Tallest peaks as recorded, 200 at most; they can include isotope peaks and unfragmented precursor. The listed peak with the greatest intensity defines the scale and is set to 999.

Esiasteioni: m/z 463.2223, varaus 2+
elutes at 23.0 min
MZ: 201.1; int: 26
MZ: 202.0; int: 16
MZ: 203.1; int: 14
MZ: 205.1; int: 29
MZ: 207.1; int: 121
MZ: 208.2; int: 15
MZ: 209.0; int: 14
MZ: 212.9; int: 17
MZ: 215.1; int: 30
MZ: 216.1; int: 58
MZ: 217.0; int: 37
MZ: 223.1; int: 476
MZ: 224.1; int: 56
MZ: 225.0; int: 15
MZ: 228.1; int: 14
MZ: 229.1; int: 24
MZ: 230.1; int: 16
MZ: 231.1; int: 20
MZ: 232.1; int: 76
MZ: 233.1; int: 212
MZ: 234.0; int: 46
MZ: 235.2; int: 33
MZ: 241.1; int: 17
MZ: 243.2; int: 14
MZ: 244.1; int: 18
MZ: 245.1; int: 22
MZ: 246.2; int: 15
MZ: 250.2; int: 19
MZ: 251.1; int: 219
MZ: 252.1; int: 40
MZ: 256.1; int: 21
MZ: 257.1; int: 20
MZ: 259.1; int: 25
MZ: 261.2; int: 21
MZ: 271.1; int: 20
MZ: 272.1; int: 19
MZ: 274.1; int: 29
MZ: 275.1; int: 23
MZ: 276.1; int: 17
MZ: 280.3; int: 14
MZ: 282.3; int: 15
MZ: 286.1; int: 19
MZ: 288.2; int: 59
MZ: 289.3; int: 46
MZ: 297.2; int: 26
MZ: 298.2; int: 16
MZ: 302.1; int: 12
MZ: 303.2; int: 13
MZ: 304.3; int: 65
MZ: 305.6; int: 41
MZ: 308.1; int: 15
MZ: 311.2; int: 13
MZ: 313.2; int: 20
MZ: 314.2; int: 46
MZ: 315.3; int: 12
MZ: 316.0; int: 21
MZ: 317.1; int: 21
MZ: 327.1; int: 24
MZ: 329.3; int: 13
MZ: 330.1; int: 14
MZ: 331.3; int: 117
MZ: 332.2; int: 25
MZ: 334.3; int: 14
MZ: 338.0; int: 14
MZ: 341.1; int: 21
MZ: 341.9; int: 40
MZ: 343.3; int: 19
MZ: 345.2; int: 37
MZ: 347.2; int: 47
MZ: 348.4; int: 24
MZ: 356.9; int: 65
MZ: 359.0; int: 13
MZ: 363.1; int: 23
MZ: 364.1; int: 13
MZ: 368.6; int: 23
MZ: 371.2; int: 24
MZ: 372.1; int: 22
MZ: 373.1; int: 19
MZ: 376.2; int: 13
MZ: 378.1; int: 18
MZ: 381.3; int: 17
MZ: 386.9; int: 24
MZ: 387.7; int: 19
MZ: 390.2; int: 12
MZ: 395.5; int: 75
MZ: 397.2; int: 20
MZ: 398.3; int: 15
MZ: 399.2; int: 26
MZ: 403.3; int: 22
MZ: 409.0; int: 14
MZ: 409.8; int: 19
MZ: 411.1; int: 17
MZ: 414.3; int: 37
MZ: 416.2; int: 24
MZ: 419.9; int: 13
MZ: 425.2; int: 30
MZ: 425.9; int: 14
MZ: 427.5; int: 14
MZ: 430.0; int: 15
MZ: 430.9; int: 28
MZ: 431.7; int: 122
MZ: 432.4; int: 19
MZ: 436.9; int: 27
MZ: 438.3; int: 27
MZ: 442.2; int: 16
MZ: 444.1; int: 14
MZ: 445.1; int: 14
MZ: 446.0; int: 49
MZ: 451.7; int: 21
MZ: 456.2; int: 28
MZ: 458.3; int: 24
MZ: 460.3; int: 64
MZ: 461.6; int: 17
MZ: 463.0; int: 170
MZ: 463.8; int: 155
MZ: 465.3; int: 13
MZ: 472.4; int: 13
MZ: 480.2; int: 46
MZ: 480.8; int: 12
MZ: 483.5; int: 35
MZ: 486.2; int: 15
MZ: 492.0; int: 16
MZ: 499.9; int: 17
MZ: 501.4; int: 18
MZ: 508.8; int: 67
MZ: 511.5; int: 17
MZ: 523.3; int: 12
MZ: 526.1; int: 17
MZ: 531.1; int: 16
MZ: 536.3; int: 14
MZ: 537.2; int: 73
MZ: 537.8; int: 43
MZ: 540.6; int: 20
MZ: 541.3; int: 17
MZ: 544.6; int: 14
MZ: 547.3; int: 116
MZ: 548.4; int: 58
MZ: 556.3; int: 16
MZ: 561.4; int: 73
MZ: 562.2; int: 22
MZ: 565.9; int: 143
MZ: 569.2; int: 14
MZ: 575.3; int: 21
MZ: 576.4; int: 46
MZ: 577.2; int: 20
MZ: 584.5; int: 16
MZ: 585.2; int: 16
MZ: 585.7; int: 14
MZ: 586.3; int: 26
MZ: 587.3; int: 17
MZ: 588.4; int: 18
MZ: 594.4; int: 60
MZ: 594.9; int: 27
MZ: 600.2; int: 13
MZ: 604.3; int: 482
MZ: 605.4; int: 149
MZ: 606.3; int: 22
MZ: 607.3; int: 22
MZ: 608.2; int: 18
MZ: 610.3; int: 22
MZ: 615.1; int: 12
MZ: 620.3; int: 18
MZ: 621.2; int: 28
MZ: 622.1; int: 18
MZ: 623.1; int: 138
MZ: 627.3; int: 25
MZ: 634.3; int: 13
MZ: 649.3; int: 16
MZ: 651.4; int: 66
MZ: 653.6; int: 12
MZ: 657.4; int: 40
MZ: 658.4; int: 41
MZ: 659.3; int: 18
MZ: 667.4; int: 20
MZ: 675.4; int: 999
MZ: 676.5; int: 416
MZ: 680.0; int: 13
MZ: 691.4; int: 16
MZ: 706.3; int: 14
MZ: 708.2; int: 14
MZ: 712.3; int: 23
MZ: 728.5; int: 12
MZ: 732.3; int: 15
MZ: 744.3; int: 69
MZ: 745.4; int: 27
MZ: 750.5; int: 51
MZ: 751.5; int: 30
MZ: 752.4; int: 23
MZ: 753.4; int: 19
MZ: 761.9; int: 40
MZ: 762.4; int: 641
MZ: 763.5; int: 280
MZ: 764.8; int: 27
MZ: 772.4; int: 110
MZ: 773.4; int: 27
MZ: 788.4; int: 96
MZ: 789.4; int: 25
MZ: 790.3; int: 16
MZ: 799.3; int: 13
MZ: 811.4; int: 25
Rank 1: YSAGSEVGR - 0.99
Modifications: none
Chemical formula: C38H60N12O15
Calculated mass: 924.4301 Da
Matched intensity: 44%
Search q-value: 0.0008
Measured neutral mass: 924.430 Da
Residues whose order the peaks leave open: G8-R9
Annotation: 223.1 a2, 232.1 y2, 233.1 b2-H2O, 251.1 b2, 331.3 y3, 460.3 y4, 547.3 y5, 586.3 y6-H2O, 604.3 y6, 605.4 y6 isotope, 675.4 y7, 676.5 y7 isotope, 762.4 y8, 763.5 y8 isotope

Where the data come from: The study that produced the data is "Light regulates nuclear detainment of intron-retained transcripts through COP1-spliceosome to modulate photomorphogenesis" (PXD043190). The sample originates from Arabidopsis thaliana. Conditions of this sample: genotype: DCS5 overexpression (YFP tag); treatment: immunoprecipitation bait DCS5 (YFP tag). Enzymatic digestion was performed using trypsin. MS/MS on Orbitrap Fusion, fragmentation by HCD. Expect fragment mass errors of up to 0.5 m/z.